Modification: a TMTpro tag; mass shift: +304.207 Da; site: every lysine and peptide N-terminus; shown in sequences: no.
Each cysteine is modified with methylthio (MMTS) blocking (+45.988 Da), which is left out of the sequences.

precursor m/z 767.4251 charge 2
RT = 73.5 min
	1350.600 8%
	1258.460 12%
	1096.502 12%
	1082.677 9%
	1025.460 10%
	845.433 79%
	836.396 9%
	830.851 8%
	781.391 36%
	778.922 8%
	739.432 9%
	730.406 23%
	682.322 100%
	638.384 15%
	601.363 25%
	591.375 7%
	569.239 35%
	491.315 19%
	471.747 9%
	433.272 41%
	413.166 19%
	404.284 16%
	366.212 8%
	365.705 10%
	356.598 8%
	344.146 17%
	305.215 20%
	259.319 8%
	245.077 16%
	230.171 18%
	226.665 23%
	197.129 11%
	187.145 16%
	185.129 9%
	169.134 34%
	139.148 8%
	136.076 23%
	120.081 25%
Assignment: GAPAEDPVFTIL
Match probability: 75%
Precursor neutral mass: 1532.836 Da
Peaks accounted for: b2 (433.272), b4 (601.363), b5 (730.406), b6 (845.433), internal PAED (413.166), Imm-F (120.081), cleaved tag (305.215)

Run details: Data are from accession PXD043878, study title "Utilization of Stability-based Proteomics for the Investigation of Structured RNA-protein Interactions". The sample analysed here came from Homo sapiens. Experimental condition: strain: LNCaP; material: nuclear lysate. The digesting enzyme was trypsin. Peptides were fragmented with HCD and the spectra were recorded on Orbitrap Exploris 480.